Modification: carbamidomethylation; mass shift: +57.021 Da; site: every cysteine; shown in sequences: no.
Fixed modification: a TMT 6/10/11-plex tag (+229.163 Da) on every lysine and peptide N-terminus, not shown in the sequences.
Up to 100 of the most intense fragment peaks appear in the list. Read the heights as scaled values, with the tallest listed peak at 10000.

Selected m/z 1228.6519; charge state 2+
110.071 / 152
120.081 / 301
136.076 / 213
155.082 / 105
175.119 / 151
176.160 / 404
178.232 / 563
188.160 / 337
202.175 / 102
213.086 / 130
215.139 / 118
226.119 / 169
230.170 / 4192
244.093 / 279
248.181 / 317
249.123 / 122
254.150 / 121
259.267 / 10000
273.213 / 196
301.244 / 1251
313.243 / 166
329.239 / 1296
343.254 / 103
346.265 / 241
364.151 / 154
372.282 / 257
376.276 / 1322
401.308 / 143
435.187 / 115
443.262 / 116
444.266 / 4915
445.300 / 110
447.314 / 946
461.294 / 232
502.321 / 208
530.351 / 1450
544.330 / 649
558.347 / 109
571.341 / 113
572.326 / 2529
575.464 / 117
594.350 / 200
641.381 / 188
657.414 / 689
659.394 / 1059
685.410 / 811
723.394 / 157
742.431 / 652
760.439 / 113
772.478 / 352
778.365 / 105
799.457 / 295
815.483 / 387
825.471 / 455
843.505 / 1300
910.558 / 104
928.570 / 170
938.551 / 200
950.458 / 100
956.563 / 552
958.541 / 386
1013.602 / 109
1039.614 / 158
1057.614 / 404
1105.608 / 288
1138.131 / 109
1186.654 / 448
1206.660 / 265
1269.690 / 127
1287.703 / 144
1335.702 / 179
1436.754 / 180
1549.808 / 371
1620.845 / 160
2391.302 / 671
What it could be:
  VN(+0.98)QIGTLTETFDAIEM(+15.99)AK [0.99]
Molecular formula: C102[13C]8H180N22[15N]2O36S; Monoisotopic mass: 2455.2922 Da; Precursor mass error: -1.2 ppm; Backbone bonds with an ion: 15 of 17; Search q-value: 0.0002; Protein match: Enolase (eno, P37869); Organism: Bacillus subtilis; Order taken from the database: T6-L7, F11-D12
Annotated peaks: 120.081 -> immonium F, 230.170 -> whole tag, 301.244 -> a1, 329.239 -> b1, 364.151 -> int. TFD, 376.276 -> y1, 435.187 -> int. TFDA, 444.266 -> b2, 447.314 -> y2, 530.351 -> y3-64, 544.330 -> a3, 572.326 -> b3, 594.350 -> y3, 657.414 -> a4, 659.394 -> y4-64, 685.410 -> b4, 723.394 -> y4, 742.431 -> b5, 772.478 -> y5-64, 825.471 -> b6-18, 928.570 -> a7, 938.551 -> b7-18, 956.563 -> b7, 958.541 -> y7-64, 1057.614 -> b8, 1105.608 -> y8-64, 1186.654 -> b9, 1206.660 -> y9-64, 1269.690 -> b10-18, 1287.703 -> b10, 1335.702 -> y10-64, 1436.754 -> y11-64, 1549.808 -> b12, 1620.845 -> b13

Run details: Sample source (organism): Bacillus subtilis PY79. Conditions of this sample: strain: PY79; material: mature spores; extract: high pH reversed-phase peptide fraction; fraction: 4. The peptides come from proteins digested with trypsin. The peptides were measured on Orbitrap Fusion.